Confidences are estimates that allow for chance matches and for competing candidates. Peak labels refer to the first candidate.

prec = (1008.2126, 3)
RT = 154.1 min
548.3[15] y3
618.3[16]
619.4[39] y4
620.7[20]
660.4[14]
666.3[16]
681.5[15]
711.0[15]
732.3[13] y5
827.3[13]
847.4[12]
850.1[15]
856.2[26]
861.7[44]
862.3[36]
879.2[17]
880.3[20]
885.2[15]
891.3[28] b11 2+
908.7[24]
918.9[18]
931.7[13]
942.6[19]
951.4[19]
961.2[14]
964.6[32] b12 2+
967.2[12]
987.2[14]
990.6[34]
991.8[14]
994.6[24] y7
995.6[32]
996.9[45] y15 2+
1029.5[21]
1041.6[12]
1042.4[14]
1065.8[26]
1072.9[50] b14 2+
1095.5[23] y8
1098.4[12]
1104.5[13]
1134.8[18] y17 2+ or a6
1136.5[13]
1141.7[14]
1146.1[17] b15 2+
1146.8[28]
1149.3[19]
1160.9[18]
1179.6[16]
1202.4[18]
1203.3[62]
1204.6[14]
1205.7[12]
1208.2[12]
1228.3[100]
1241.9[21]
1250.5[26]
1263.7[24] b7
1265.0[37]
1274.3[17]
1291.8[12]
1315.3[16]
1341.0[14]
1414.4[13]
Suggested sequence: [TMT6plex]-K[TMT6plex]APFEMTPYQEFTDFLAATK[TMT6plex]
Estimated confidence: secure, 99%
Molecular formula: C133[13C]12H219N26[15N]3O38S
Calculated monoisotopic mass: 3021.6130 Da
Share of listed intensity explained: 23%
Backbone bonds with an ion: 9 of 19
Protein: Small ribosomal subunit protein uS5 (PAPYR_3438, A0ABQ9YN29)
Organism: Paratrimastix pyriformis

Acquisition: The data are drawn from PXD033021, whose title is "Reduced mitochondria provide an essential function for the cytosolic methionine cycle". Taxon: Paratrimastix pyriformis. Sample conditions: material: cells; tmt channels: differential centrifugation subcellular fractions (LOPIT). The protein sample was treated with trypsin for digestion. Instrument: Orbitrap Fusion; fragmentation: CID. The fragment scans are low resolution (about ±0.5 m/z).